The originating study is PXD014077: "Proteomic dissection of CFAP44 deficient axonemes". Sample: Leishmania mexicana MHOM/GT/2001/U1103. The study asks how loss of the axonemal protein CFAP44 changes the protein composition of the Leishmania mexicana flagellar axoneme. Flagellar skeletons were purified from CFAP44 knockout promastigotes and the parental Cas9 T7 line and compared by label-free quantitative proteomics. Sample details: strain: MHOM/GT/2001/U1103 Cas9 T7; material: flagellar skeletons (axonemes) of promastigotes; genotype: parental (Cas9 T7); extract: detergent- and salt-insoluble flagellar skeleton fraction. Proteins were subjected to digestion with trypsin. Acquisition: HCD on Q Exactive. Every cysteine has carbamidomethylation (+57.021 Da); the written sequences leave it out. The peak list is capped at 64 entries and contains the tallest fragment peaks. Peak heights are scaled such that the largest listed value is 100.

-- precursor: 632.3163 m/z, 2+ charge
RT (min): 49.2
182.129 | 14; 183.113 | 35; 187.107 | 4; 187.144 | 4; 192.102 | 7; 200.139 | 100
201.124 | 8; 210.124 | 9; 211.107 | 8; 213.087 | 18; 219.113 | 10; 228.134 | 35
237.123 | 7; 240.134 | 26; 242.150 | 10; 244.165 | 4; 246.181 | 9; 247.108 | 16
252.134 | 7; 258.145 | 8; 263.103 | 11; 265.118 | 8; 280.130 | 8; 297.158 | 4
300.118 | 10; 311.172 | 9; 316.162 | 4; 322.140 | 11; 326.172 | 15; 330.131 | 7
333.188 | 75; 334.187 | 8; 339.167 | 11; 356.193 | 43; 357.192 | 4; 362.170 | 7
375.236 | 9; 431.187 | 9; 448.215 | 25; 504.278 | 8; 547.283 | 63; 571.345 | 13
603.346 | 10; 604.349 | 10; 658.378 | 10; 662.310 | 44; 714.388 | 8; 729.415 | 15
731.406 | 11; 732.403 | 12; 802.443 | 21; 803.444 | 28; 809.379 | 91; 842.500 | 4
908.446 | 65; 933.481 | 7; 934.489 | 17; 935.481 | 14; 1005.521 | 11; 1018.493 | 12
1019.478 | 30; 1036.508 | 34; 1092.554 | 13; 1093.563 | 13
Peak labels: 333.188 [y3], 448.215 [y4], 547.283 [y5], 662.310 [y6], 809.379 [y7], 908.446 [y8], 1036.508 [y9], 228.134 [b2], 356.193 [b3], 316.162 [y3-NH3], 431.187 [y4-NH3], 1018.493 [y9-H2O], 1019.478 [y9-NH3], 210.124 [b2-H2O], 211.107 [b2-NH3], 339.167 [b3-NH3], 200.139 [a2], 242.150 [int. LQ], 263.103 [int. FD], 330.131 [int. DVD], 362.170 [int. VFD]
Shortlist:
- NLQVFDVDASR, probability 0.90
Mods: none
Calculated mass: 1262.6255 Da
Precursor error: -5.9 ppm
Explained intensity: 59%
Bond coverage: 7 of 10
Species: Leishmania mexicana
Likely interfering peptide: GLSAMAQVESLR (2+, m/z 631.33): 258.145 [b3], 375.236 [y3], 504.278 [y4], 603.346 [y5], 731.406 [y6], 802.443 [y7], 933.481 [y8]